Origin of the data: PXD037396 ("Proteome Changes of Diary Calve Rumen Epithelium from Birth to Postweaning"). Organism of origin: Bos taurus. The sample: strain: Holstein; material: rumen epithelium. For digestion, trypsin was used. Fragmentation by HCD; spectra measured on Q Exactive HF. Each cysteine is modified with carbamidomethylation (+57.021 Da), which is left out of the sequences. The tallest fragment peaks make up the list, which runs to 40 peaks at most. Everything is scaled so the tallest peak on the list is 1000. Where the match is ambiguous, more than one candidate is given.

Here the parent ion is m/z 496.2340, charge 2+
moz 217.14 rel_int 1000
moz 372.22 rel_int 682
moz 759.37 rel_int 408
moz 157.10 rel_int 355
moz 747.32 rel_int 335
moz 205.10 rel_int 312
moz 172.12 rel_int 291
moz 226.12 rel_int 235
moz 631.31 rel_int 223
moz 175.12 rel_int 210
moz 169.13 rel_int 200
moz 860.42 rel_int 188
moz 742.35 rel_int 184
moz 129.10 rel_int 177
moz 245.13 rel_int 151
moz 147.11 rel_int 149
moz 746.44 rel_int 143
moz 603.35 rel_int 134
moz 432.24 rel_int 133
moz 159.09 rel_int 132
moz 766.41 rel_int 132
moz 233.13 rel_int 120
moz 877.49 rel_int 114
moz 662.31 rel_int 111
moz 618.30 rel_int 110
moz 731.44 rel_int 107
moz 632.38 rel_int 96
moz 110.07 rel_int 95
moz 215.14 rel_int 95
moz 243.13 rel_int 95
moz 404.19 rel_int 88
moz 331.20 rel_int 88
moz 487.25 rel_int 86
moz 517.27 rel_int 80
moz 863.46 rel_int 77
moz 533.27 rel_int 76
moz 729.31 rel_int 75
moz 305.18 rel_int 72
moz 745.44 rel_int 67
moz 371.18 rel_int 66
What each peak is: 147.11 [y1 +K], 372.22 [y3 +PQ], 487.25 [y4 +D], 618.30 [y5 +M], 747.32 [y6 +E], 860.42 [y7 +L], 245.13 [b2 +ML], 129.10 [y1-H2O], 729.31 [y6-H2O], 217.14 [a2]
Top hit: MLEMDPQK
Est. probability: 0.99
Chemical formula: C41H70N10O14S2 | Calculated mass: 990.4514 Da | Precursor mass error: +2.0 ppm | Cleavages seen: 6 of 7 | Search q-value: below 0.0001 | Species: Bos taurus | Observed mass: 990.453 Da | Order not shown by the fragments: P6-Q7